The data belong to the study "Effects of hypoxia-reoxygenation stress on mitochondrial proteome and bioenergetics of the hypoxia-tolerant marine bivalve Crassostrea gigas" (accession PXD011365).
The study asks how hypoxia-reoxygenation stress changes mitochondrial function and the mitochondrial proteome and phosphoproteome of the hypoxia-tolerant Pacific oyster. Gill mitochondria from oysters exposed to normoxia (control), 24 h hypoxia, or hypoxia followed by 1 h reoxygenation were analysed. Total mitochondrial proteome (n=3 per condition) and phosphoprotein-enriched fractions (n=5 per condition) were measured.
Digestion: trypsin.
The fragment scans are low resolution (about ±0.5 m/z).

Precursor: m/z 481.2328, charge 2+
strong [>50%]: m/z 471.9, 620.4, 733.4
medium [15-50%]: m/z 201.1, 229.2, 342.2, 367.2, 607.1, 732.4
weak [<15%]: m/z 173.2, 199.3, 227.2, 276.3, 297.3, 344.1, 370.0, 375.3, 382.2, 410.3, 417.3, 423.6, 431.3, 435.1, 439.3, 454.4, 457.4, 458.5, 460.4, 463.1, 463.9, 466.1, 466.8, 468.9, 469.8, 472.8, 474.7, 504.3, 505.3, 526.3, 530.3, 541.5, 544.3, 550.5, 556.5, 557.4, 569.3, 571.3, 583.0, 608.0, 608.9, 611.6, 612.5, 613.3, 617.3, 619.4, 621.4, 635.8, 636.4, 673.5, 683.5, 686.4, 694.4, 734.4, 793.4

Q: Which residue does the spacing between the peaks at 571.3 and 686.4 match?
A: A gap of 115.1 fits aspartate (D), residue mass 115.0.

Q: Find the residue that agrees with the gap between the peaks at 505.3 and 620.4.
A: With a residue mass of 115.0, aspartate (D) matches the gap of 115.1.

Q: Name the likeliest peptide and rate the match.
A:
- DLIDNDTR, 99%

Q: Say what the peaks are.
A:
201.1  a2
229.2  b2
276.3  y2
342.2  b3
367.2  y6^2
439.3  b4-H2O
457.4  b4
471.9  precursor-H2O^2
505.3  y4
571.3  b5
620.4  y5
621.4  y5 M+1
686.4  b6
733.4  y6
734.4  y6 M+1

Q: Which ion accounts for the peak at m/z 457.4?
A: The peak at m/z 457.4 comes from b4, that is, the first 4 residues (DLID), charge 1+.

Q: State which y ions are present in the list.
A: y2, y4, y5 and y6.

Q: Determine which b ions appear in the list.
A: b2, b3, b4, b5 and b6.

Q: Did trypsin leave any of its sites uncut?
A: Missed sites: 0.